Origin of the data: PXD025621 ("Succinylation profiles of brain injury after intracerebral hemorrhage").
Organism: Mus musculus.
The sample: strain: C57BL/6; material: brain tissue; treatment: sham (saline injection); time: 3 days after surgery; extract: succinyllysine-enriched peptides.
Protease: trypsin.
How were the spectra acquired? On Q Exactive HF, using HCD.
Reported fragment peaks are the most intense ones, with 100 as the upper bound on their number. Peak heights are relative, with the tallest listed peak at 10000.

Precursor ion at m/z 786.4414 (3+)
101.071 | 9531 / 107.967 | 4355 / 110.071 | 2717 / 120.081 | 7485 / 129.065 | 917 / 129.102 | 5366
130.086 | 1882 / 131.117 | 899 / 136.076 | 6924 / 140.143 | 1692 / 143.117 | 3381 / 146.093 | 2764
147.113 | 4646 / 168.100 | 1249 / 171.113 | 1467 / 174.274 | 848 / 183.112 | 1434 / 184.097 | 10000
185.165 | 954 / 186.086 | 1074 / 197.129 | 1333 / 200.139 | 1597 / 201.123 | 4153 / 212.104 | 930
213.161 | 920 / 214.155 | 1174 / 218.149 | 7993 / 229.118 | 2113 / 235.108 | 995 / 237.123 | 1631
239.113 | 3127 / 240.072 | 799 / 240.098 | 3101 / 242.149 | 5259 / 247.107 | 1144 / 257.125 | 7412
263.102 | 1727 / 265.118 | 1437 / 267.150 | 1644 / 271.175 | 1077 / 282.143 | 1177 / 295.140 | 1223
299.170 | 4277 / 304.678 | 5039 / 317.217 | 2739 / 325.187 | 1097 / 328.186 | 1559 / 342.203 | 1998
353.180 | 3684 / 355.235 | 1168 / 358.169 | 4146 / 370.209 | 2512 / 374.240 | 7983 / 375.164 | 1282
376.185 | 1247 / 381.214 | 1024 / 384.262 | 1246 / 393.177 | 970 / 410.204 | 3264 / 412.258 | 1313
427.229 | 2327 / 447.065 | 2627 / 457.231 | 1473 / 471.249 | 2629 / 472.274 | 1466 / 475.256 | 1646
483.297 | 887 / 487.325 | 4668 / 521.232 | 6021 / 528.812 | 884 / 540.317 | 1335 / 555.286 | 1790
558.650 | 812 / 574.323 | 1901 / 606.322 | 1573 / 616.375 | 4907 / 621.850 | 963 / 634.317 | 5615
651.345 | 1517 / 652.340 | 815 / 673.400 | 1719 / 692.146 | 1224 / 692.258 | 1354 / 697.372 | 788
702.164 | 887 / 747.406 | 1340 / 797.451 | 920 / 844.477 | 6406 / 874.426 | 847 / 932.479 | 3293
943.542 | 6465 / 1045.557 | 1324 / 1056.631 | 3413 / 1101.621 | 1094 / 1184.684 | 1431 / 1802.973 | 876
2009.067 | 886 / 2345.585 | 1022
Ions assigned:
- 101.071: imm(Q)
- 218.149: y2
- 374.240: y4
- 136.076: imm(Y)
- 943.542: y8
- 844.477: y7
- 521.232: b4
- 634.317: b5
- 129.102: y1-H2O
- 616.375: y6
- 487.325: y5
- 147.113: y1
- 299.170: int(IQG)
- 201.123: y2-NH3
- 358.169: int(TQQ)
- 1056.631: y9
- 932.479: b8
- 317.217: y3
- 370.209: int(QQI)
- 427.229: int(QGIQ)
- 130.086: y1-NH3
- 237.123: a2
- 200.139: y2-H2O
- 606.322: a5
- 457.231: int(VK[Succinyl]E)
- 472.274: y8 2+
- 265.118: b2
- 1184.684: y10
- 747.406: b6
- 1045.557: b9
- 412.258: int(IIQG)
- 375.164: b3-H2O
- 355.235: int(QII)
- 247.107: b2-H2O
- 393.177: b3
- 797.451: y14-NH3 2+
- 528.812: y9 2+
Candidate peptides: {"YTQQIIQGIQQLVK[Succinyl]EIGVAK": "high"}
Modified residues: succinylation on K14
Chemical formula: C106H177N27O33
Calculated mass: 2356.3002 Da
Protein: Polyribonucleotide nucleotidyltransferase 1, mitochondrial (Pnpt1, Q8K1R3)
Protein positions: 251-270
Taxon: Mus musculus
Neutral mass: 2356.302 Da
Residues whose order the peaks leave open: Y1-T2, Q7-G8